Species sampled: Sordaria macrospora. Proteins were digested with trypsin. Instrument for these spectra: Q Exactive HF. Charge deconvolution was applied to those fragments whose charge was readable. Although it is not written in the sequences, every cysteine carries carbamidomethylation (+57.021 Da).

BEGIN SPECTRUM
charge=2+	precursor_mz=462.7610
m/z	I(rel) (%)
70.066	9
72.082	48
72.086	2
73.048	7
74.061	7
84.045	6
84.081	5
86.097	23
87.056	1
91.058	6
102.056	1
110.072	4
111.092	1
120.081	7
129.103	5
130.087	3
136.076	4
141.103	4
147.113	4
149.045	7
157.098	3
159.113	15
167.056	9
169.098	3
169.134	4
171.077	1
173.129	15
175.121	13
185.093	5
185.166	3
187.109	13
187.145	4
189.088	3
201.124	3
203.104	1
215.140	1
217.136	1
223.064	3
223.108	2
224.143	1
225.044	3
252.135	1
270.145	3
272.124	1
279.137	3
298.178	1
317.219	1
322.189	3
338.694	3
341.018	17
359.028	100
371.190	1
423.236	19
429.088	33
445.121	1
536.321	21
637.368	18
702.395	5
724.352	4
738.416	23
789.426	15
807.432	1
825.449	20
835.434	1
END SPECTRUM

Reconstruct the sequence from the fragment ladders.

Since the precursor at m/z 462.7610 has charge 2+, its neutral mass is 923.507 Da.

The y series is read from the C-terminus and starts from water plus a proton (19.018):
y1 175.121: +156.103 = R
y2 322.189: +147.068 = F
y3 423.236: +101.047 = T
y4 536.321: +113.085 = L/I
y5 637.368: +101.047 = T
y6 738.416: +101.048 = T
y7 825.449: +87.033 = S
Beyond the last y ion, up to the whole peptide (MH+): 99.07 = V

With a calculated mass of 923.508 Da, VSTTITFR is the matched peptide. The mass differences alone cannot distinguish L from I.

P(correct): 99%
Annotation: [(72.082, "V immonium"), (74.061, "T immonium"), (86.097, "L/I immonium"), (120.081, "F immonium"), (159.113, "a2"), (169.098, "b2-H2O"), (171.077, "int(ST-H2O)"), (175.121, "y1"), (185.093, "int(TT-H2O)"), (187.109, "b2"), (187.145, "int(TI-CO)"), (189.088, "int(ST)"), (203.104, "int(TT)"), (215.140, "int(TI)"), (270.145, "b3-H2O"), (322.189, "y2"), (371.190, "b4-H2O"), (423.236, "y3"), (536.321, "y4"), (637.368, "y5"), (738.416, "y6"), (807.432, "y7-H2O"), (825.449, "y7")]